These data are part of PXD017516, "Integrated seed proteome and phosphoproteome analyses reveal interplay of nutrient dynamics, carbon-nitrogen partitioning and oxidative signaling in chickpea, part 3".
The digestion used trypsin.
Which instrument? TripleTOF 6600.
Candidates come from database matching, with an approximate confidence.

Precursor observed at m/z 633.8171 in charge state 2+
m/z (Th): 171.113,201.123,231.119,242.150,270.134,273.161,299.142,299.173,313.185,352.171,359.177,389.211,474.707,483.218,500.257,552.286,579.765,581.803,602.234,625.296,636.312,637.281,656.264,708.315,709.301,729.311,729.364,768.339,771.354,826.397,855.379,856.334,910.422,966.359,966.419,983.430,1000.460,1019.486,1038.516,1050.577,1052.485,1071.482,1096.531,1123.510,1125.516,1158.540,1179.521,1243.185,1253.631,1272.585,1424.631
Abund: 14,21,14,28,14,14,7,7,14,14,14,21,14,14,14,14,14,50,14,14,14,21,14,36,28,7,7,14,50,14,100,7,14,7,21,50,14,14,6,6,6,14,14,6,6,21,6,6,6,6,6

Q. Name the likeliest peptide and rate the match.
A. VALQFAQSC[Carbamidomethyl]SR
Confidence: 0.99

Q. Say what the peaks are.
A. y5 at 637.281; y6 at 708.315; y7 at 855.379; y8 at 983.430; y9 at 1096.531; b2 at 171.113; y8-NH3 at 966.419; y8-H2O 2+ at 483.218; precursor-NH3 2+ at 625.296

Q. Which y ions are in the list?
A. y5, y6, y7, y8 and y9.